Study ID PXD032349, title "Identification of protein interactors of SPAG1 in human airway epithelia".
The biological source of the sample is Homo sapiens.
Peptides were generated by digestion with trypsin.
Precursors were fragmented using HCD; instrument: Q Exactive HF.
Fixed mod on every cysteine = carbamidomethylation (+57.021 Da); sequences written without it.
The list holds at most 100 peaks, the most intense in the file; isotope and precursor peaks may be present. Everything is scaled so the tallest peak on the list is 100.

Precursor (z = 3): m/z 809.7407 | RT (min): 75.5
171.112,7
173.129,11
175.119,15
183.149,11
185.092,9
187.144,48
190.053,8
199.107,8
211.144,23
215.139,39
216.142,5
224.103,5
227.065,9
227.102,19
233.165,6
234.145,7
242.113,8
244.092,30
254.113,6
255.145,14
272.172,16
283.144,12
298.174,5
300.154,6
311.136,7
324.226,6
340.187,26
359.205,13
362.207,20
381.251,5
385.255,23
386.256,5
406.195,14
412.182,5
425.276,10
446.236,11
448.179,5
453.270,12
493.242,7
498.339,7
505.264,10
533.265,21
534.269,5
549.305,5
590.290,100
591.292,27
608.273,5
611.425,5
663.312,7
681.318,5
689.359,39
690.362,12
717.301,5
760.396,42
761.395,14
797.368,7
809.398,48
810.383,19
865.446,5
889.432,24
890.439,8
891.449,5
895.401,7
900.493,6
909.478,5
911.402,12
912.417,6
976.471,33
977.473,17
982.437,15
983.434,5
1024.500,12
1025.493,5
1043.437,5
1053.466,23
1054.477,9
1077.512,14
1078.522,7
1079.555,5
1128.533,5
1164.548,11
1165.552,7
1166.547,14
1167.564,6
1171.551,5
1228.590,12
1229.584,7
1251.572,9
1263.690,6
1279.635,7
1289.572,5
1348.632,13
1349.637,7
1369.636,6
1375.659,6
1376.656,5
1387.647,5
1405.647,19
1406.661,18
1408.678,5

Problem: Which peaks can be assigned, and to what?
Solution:
- y1 +R, 175.119
- y2 +P, 272.172
- y3 +S, 359.205
- y4 +S, 446.236
- y5 +S, 533.265
- y6 +G, 590.290
- y7 +V, 689.359
- y8 +A, 760.396
- y9 +E, 889.432
- y10 +S, 976.471
- y11 +T, 1077.512
- y12 +S, 1164.548
- y13 +S, 1251.572
- y14 +P, 1348.632
- y15 +G, 1405.647
- b2 +TL, 215.139
- b3 +F, 362.207
- b8, 909.478
- y2-NH3, 255.145
- y15-H2O, 1387.647
- y21-H2O++, 1024.500
- b6-H2O, 681.318
- a2, 187.144
- internal LG, 171.112
- internal PL-CO, 183.149
- internal SP, 185.092
- internal PL, 211.144
- internal GPS-H2O, 224.103
- internal GPS, 242.113
- internal SPL, 298.174
- internal EAV, 300.154
- internal PLL, 324.226
- internal PLLG, 381.251
- b2 13C, 216.142
- y5 13C, 534.269
- y6 13C, 591.292
- y7 13C, 690.362
- y8 13C, 761.395
- y9 13C, 890.439
- y9 13C2, 891.449
- y10 13C, 977.473
- y11 13C, 1078.522
- y12 13C, 1165.552
- y14 13C, 1349.637
- y15 13C, 1406.661

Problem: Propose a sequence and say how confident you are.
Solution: TLFYSSPLLGPSSTSEAVGSSSPR
Probability correct: 0.99
Close rivals: none found